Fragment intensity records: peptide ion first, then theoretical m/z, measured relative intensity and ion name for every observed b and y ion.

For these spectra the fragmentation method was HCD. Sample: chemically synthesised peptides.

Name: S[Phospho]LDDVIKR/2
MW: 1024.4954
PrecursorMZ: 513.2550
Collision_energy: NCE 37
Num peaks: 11
175.12 80 y(1)+
258.19 5 y(4)++
303.21 26 y(2)+
315.70 10 y(5)++
373.21 19 y(6)++
416.30 55 y(3)+
429.76 6 y(7)++
515.37 60 y(4)+
630.39 97 y(5)+
745.42 100 y(6)+
858.50 13 y(7)+

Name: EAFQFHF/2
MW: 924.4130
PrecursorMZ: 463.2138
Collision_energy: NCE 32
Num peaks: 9
166.09 7 y(1)+
201.09 12 b(2)+
289.64 2 y(4)++
303.15 100 y(2)+
363.17 10 y(5)++
450.21 54 y(3)+
578.27 28 y(4)+
725.34 23 y(5)+
796.38 4 y(6)+

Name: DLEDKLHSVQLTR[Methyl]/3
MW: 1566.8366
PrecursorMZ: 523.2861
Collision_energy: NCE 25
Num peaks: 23
189.13 3 y(1)+
229.12 22 b(2)+
266.17 2 y(4)++
290.18 2 y(2)+
358.16 4 b(3)+
403.27 8 y(3)+
426.22 12 b(7)++
427.75 5 y(7)++
469.73 13 b(8)++
473.19 2 b(4)+
484.29 4 y(8)++
519.27 7 b(9)++
531.32 29 y(4)+
548.34 13 y(9)++
583.30 3 b(10)++
605.85 36 y(10)++
630.39 9 y(5)+
670.37 100 y(11)++
714.37 3 b(6)+
717.43 18 y(6)+
851.43 4 b(7)+
854.48 5 y(7)+
967.57 2 y(8)+

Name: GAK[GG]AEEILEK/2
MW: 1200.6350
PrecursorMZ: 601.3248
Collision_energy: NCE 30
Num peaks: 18
129.07 5 b(2)+
147.11 18 y(1)+
276.16 19 y(2)+
371.20 61 b(3)+
389.24 23 y(3)+
442.24 12 b(4)+
502.32 11 y(4)+
537.30 73 y(8)++
571.28 5 b(5)+
572.81 26 y(9)++
631.37 14 y(5)+
700.33 4 b(6)+
760.41 36 y(6)+
813.41 10 b(7)+
831.45 100 y(7)+
926.49 4 b(8)+
1055.54 4 b(9)+
1073.58 8 y(8)+